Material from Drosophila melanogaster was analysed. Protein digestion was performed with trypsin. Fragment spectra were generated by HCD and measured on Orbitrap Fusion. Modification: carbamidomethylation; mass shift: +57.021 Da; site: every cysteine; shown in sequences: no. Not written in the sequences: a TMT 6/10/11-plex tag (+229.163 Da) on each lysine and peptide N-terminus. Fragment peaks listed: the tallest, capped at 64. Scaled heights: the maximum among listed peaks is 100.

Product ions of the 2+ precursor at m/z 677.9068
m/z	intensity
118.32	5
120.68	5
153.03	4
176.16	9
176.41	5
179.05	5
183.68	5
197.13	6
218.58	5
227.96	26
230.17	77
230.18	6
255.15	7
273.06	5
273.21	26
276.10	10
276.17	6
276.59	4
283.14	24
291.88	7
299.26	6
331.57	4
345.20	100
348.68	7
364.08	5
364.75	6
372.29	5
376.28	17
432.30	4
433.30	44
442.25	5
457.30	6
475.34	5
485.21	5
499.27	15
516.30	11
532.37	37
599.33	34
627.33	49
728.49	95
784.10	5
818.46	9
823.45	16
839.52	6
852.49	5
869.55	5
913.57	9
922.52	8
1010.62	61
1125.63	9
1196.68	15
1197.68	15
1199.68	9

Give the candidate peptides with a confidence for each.
DPGQPVVGK
Estimated confidence: secure, 99%
Alternatives: none found

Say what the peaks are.
internal PV (197.13), cleaved tag (230.17), internal PGQ (283.14), b1 (345.20), y5++ (364.75), y1 (376.28), y2 (433.30), b2 (442.25), b3 (499.27), y3 (532.37), a4 (599.33), b4 (627.33), y5 (728.49), b6 (823.45), y6-NH3 (839.52), y7 (913.57), b7 (922.52), y8 (1010.62)

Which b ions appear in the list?
b1, b2, b3, b4, b6 and b7.